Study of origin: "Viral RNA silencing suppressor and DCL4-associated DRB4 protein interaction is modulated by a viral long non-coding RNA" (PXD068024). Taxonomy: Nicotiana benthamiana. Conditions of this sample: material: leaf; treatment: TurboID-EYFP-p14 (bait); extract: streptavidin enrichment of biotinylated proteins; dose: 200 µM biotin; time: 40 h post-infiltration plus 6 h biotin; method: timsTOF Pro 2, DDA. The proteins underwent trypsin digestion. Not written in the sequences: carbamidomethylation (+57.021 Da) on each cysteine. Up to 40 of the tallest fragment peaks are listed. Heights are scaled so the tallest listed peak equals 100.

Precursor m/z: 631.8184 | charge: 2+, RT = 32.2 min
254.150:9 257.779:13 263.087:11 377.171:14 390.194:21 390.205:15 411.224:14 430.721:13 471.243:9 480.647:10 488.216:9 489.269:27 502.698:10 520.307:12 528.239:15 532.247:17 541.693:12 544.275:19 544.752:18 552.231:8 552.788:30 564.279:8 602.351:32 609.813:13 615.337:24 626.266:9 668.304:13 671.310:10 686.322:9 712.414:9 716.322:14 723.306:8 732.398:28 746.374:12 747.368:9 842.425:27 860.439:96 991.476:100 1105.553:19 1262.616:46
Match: ASLMEELVNEK - secure, 99%
Mods: none
Calculated mass: 1261.6224 Da
Intensity explained: 50%
Fragment matches: b3-18 = 254.150, y3 = 390.194, y7^2 = 430.721, int. EELV = 471.243, y4 = 489.269, b5 = 532.247, y9-17^2 = 544.275, y9^2 = 552.788, y5 = 602.351, y7-18 = 842.425, y7 = 860.439, y8 = 991.476